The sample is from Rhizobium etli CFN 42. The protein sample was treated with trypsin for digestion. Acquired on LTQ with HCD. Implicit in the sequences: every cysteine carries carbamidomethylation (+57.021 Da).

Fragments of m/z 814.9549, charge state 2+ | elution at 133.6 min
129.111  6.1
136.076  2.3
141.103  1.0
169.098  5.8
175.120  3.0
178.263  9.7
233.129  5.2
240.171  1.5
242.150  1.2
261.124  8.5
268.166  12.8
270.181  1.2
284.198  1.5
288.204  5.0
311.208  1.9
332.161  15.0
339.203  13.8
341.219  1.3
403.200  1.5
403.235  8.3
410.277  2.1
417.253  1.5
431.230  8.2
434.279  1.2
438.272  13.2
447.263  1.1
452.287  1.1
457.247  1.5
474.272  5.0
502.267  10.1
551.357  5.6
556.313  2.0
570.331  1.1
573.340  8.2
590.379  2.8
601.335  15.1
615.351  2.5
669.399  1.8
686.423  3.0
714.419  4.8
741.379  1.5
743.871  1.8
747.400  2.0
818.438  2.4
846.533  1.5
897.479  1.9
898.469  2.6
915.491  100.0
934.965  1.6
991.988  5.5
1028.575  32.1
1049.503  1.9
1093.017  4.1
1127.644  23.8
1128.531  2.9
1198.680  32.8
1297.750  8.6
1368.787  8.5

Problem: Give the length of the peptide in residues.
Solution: It contains 16 residues.

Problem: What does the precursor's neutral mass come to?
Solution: In daltons, 1627.895, from (m/z − 1.00728) × 2.

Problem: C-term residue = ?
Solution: The residue is arginine (R).

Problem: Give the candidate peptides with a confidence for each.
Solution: YPAVAVIPAGSSVEIR (0.99)

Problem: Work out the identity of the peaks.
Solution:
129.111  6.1 unassigned
136.076  2.3 Y immonium
141.103  1.0 internal PA-CO
169.098  5.8 internal PA
175.120  3.0 y1
178.263  9.7 unassigned
233.129  5.2 a2
240.171  1.5 unassigned
242.150  1.2 internal AVA
261.124  8.5 b2
268.166  12.8 internal PAV
270.181  1.2 internal VAV
284.198  1.5 internal AVI
288.204  5.0 y2
311.208  1.9 unassigned
332.161  15.0 b3
339.203  13.8 internal PAVA
341.219  1.3 internal AVAV
403.200  1.5 unassigned
403.235  8.3 a4
410.277  2.1 unassigned
417.253  1.5 unassigned
431.230  8.2 b4
434.279  1.2 unassigned
438.272  13.2 internal PAVAV
447.263  1.1 unassigned
452.287  1.1 unassigned
457.247  1.5 unassigned
474.272  5.0 a5
502.267  10.1 b5
551.357  5.6 internal PAVAVI
556.313  2.0 unassigned
570.331  1.1 unassigned
573.340  8.2 a6
590.379  2.8 unassigned
601.335  15.1 b6
615.351  2.5 unassigned
669.399  1.8 unassigned
686.423  3.0 a7
714.419  4.8 b7
741.379  1.5 unassigned
743.871  1.8 unassigned
747.400  2.0 y7
818.438  2.4 y8
846.533  1.5 unassigned
897.479  1.9 y9-H2O
898.469  2.6 y9-NH3
915.491  100.0 y9
934.965  1.6 unassigned
991.988  5.5 unassigned
1028.575  32.1 y10
1049.503  1.9 unassigned
1093.017  4.1 unassigned
1127.644  23.8 y11
1128.531  2.9 unassigned
1198.680  32.8 y12
1297.750  8.6 y13
1368.787  8.5 y14

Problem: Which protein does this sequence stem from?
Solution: Hypothetical conserved protein (RHE_CH00147, Q2KDW4), residues 111 to 126.

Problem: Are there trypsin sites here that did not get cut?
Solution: It has none.

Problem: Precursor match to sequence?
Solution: The computed m/z is 814.9540; the error is therefore +1.2 ppm.